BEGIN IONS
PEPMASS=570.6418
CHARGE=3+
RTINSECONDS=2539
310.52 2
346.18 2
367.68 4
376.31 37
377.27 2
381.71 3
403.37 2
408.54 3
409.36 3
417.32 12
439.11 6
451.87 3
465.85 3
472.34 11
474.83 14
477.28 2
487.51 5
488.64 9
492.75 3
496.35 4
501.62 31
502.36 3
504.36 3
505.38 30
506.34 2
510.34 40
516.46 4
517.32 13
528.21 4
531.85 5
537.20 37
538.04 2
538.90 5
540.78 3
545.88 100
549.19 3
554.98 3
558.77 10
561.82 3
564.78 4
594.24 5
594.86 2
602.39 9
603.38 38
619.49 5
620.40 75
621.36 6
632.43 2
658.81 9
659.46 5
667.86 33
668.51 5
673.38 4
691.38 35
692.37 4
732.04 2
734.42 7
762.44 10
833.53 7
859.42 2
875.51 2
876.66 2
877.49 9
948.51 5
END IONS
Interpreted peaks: 376.31 y1+ +K[TMT6plex], 505.38 y2+ +E, 620.40 y3+ +D, 691.38 y4+ +A, 762.44 y5+ +A, 381.71 y5++, 877.49 y6+ +D, 488.64 y7++ +V, 472.34 b2+ +NK[TMT6plex], 619.49 b3+ +F, 734.42 b4+ +D, 833.53 b5+ +V, 417.32 b5++, 948.51 b6+ +D, 474.83 b6++, 510.34 b7++ +A, 545.88 b8++ +A, 603.38 b9++ +D, 667.86 b10++ +E, 673.38 y4-H2O+, 658.81 b10-H2O++, 602.39 b3-NH3+ or y3-H2O+, 377.27 y1+ iso1, 506.34 y2+ iso1, 621.36 y3+ iso1, 692.37 y4+ iso1
Peptide call: NK[TMT6plex]FDVDAADEK[TMT6plex]
Confidence: very high
Lower-ranked matches: none found
Elemental formula: C69[13C]8H122N16[15N]2O25
Error: -0.1 ppm
Intensity explained: 72%
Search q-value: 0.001
From protein: 5'-3' exoribonuclease 2 (XRN2, Q9H0D6)
Precursor neutral mass: 1708.904 Da
Order not shown by the fragments: N1-K2

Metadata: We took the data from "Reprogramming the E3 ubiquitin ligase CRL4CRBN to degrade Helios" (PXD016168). Material from Homo sapiens was analysed. Sample conditions: run type: fraction series; strain: Jurkat; material: cells; health: T-cell acute lymphoblastic leukemia cell line; time: 4 hours; tmt channels: vehicle (DMSO) x3, ALV1 1 µM, ALV2 1 µM; fraction: 8. Enzyme used for proteolysis: trypsin. MS/MS on Orbitrap Fusion Lumos, fragmentation by CID. Fragment m/z values are accurate only to about 0.5.